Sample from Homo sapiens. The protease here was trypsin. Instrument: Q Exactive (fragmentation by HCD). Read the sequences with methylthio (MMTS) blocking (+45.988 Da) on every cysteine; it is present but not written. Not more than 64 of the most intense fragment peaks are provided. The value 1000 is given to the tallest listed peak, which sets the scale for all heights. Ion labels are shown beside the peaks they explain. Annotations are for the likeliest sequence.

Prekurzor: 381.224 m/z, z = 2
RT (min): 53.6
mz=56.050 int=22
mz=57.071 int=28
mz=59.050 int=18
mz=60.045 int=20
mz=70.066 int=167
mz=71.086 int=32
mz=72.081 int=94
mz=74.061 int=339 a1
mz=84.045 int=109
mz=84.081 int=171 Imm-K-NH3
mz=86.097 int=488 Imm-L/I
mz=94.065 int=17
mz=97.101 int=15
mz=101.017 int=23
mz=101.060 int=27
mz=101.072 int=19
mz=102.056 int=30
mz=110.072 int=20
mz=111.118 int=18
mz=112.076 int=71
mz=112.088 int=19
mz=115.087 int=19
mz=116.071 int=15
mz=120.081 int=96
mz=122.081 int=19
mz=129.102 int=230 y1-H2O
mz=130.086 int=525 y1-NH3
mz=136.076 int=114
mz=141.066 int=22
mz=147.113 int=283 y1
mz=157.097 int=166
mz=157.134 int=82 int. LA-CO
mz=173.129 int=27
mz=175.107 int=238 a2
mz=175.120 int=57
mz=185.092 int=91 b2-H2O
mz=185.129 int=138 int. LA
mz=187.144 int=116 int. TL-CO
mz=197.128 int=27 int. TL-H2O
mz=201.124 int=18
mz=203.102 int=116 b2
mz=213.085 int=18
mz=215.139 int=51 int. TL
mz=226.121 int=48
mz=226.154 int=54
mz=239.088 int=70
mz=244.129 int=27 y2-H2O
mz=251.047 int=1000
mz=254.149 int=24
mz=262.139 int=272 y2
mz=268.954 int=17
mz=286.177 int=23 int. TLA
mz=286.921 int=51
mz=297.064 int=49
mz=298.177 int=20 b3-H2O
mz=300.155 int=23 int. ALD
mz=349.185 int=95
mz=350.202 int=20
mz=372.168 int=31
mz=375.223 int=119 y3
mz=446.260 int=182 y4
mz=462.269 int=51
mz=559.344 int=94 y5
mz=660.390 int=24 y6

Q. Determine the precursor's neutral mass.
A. Taking the proton mass 1.00728 off the m/z and then multiplying by 2 gives 760.433 Da.

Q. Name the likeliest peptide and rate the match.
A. TTLALDK
Assignment confidence: 99%
Alternative assignments: -